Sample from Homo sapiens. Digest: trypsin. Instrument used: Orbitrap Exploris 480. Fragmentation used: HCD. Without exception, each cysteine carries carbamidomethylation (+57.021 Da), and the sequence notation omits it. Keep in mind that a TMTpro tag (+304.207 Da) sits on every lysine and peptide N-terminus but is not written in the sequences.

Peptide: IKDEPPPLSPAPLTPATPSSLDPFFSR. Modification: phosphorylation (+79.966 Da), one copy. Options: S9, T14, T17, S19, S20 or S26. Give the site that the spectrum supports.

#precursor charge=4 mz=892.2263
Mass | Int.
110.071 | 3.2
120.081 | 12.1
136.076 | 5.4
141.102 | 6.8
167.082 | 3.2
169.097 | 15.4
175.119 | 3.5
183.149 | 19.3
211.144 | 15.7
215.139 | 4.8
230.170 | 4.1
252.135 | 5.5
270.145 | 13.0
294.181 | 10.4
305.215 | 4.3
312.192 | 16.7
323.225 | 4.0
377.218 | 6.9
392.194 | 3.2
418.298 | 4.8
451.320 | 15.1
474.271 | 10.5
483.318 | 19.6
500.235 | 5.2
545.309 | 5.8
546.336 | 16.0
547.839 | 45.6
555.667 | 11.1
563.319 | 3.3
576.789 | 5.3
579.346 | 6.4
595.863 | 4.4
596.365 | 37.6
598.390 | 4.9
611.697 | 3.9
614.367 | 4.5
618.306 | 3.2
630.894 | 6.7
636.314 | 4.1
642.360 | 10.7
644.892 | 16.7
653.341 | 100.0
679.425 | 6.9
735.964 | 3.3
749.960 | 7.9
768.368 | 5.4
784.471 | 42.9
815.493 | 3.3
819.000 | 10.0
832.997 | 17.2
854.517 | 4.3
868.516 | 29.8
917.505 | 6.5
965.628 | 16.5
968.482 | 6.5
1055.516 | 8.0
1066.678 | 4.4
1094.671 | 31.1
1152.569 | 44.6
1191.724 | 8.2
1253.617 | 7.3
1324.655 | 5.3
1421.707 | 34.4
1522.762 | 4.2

Answer: S9 (IKDEPPPLS(+79.97)PAPLTPATPSSLDPFFSR). Agreement with b11++ at 917.505 and y14 at 1522.762 is found for S9 but not for T14. There is a fit between b11++ at 917.505, y11 at 1253.617 and y13 at 1421.707 and S9, and none between b11++ at 917.505, y11 at 1253.617 and y13 at 1421.707 and T17. What is seen for y9 at 1055.516, y10 at 1152.569 and y13 at 1421.707 fits S9 and does not fit S19.

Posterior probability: 0.99
Labelled peaks: {"175.119": "y1 +R", "653.341": "y5", "768.368": "y6 +D", "968.482": "y8 +SL", "1055.516": "y9 +S", "1152.569": "y10 +P", "576.789": "y10++", "1253.617": "y11 +T", "1324.655": "y12 +A", "1421.707": "y13 +P", "1522.762": "y14 +T", "418.298": "b1 +I", "965.628": "b3 +KD", "483.318": "b3++", "1094.671": "b4 +E", "547.839": "b4++", "1191.724": "b5 +P", "596.365": "b5++", "644.892": "b6++ +P", "749.960": "b8++ +PL", "917.505": "b11++ +S(+79.97)PA", "392.194": "y3-NH3", "636.314": "y5-NH3", "618.306": "y11-H2O++", "784.471": "b9-H3PO4++", "832.997": "b10-H3PO4++", "868.516": "b11-H3PO4++", "1066.678": "a4", "141.102": "int. PA-CO", "169.097": "int. PA", "183.149": "int. PL-CO", "211.144": "int. PL", "215.139": "int. LT", "252.135": "int. TPA-H2O", "270.145": "int. TPA", "294.181": "int. PLT-H2O", "312.192": "int. PLT", "500.235": "int. PSSLD", "120.081": "immonium F", "305.215": "intact tag"}